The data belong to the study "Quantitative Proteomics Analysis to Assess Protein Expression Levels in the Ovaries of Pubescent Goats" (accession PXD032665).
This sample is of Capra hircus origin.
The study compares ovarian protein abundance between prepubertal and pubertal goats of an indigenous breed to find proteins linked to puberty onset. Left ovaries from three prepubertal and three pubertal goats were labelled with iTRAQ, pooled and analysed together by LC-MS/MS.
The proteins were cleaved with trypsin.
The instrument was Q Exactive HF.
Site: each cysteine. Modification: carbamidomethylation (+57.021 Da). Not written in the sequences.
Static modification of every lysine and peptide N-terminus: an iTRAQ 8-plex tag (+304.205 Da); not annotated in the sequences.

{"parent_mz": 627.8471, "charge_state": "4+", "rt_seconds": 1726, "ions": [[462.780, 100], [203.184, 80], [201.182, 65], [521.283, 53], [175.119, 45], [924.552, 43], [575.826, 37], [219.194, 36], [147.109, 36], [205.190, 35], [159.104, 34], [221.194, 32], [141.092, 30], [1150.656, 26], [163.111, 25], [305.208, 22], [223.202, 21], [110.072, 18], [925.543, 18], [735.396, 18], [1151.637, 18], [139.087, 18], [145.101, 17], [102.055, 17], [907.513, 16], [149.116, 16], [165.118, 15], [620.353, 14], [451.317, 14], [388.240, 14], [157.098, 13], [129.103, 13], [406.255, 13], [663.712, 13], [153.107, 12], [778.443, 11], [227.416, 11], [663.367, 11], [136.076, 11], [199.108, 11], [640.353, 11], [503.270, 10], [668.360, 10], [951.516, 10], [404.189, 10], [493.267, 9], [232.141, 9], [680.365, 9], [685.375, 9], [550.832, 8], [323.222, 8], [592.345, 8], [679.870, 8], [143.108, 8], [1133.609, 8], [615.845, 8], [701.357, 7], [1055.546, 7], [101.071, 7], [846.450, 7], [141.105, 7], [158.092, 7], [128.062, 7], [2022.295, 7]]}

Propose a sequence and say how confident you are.
1. TDFKEEPEPGYKR: 0.99

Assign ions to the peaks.
mz,ion
102.055,imm E
136.076,imm Y
158.092,y1-NH3
175.119,y1
305.208,whole tag
406.255,b1
462.780,y5(2+)
503.270,b2-H2O
521.283,b2
550.832,b4(2+)
575.826,y7(2+)
640.353,y8(2+)
663.367,y11(3+)
668.360,b3
679.870,b6(2+)
680.365,b6(2+)+i
907.513,y5-NH3
924.552,y5
1133.609,y7-NH3
1150.656,y7

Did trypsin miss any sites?
Missed sites: 2, after K4 and K12.

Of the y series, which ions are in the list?
y1, y5, y7, y8 and y11.

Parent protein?
Glutamine--tRNA ligase (QARS1, A0A452FR55), residues 617 to 629; number of other genes with the same peptide: 1.